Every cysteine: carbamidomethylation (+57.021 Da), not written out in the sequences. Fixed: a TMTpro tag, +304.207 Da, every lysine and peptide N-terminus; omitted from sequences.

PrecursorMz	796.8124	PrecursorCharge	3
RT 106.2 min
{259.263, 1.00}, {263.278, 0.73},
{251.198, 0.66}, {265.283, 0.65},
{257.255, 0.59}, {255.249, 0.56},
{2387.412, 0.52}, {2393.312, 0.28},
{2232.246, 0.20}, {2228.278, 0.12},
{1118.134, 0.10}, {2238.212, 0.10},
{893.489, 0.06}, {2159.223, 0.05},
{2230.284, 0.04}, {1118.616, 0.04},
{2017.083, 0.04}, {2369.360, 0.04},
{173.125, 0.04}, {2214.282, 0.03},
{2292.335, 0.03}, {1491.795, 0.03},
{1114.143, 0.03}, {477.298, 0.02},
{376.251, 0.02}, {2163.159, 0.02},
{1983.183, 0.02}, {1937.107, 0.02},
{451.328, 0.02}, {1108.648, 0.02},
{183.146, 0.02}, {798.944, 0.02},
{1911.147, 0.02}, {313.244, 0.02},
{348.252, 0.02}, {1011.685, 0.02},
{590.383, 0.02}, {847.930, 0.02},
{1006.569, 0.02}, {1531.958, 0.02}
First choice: TALTSDILEEQKK [90%]
Calculated monoisotopic mass: 2387.4093 Da
Precursor error: +2.5 ppm
Explained intensity: 3%
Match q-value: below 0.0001
Protein's organism: Cricetulus griseus
Order not shown by the fragments: T4-D6, L8-E10, Q11-K12
Marked peaks:
m/z 451.328: y1+
m/z 477.298: b2+
m/z 590.383: b3+
m/z 893.489: b6+
m/z 1006.569: b7+
m/z 1011.685: y3+
m/z 1983.183: y12+

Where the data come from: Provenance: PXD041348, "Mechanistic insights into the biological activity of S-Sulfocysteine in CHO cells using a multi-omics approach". Source species: Cricetulus griseus. Protein digestion was performed with trypsin. MS instrument: timsTOF Pro.